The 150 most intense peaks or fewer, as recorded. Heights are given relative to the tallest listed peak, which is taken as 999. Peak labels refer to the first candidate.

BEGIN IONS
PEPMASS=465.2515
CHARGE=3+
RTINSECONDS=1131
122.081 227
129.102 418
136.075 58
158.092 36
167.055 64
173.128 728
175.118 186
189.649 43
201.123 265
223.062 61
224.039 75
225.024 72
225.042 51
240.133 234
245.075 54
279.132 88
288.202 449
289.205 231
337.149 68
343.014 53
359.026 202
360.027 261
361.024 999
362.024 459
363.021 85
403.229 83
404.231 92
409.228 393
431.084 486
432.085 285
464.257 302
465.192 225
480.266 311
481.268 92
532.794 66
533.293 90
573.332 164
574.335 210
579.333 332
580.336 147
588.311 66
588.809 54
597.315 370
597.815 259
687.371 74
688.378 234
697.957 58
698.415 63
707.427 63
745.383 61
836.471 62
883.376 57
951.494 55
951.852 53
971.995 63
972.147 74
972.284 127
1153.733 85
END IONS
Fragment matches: {"173.13": "a2", "409.23": "y3", "597.32": "y10++", "579.33": "y5", "480.27": "y4", "201.12": "b2", "597.82": "y10++ isotope", "175.12": "y1", "580.34": "y5 isotope", "481.27": "y4 isotope", "532.79": "y9++", "588.31": "y10-H2O++", "707.43": "y6", "836.47": "y7", "951.49": "y8", "588.81": "y10-H2O++ isotope", "158.09": "y1-NH3"}
Match: SLELDEKVAPHR, probability 0.99
PTMs: none | Molecular formula: C60H100N18O20 | Mass error: -2.5 ppm | Intensity explained: 33% | Bonds covered: 9 of 11 | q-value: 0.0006 | From protein: KOW domain-containing protein (SS50377_18443, V6LEL1) | Species: Spironucleus salmonicida | Order not fixed by the main ion series: S1-L2, P10-H11

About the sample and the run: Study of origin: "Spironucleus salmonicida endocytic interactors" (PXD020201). The sample was sourced from Spironucleus salmonicida. Sample conditions: extract: native anti-HA co-immunoprecipitation eluate. Cleavage enzyme: trypsin. Analysis was carried out on Orbitrap Fusion Lumos.